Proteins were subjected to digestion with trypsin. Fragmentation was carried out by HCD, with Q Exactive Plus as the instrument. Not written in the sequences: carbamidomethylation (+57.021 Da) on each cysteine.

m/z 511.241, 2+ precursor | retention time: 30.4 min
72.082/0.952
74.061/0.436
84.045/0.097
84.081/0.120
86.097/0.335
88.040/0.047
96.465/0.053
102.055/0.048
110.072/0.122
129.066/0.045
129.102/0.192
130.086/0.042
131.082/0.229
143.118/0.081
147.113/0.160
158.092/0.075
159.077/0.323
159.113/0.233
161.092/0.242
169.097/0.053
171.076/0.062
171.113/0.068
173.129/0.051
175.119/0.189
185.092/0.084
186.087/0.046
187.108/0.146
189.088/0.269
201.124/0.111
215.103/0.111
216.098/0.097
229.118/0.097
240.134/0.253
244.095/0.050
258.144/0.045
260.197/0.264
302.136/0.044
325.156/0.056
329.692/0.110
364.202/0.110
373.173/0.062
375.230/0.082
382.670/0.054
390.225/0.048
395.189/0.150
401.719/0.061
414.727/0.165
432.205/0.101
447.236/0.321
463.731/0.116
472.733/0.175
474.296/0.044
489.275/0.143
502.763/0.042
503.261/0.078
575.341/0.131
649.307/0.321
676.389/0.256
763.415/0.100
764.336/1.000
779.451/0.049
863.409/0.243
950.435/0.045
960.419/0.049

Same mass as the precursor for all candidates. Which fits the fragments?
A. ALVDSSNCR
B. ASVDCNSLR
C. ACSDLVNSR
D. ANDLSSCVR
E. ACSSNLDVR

B, which is ASVDCNSLR. Ion types: b and y; matched: 2 for A, 13 for B, 2 for C, 3 for D and 2 for E.

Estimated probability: 0.99
Peak labels: [(72.082, "immonium V"), (86.097, "immonium L/I"), (88.040, "immonium D"), (131.082, "a2"), (158.092, "y1-NH3"), (159.077, "b2"), (159.113, "int. SV-CO"), (169.097, "int. SV-H2O"), (173.129, "int. SL-CO"), (175.119, "y1"), (187.108, "int. SV"), (201.124, "int. SL"), (215.103, "int. VD"), (240.134, "b3-H2O"), (258.144, "b3"), (302.136, "int. SVD"), (325.156, "y5(2+)"), (373.173, "b4"), (375.230, "y3"), (382.670, "y6(2+)"), (432.205, "y7(2+)"), (489.275, "y4"), (649.307, "y5"), (764.336, "y6"), (863.409, "y7"), (950.435, "y8")]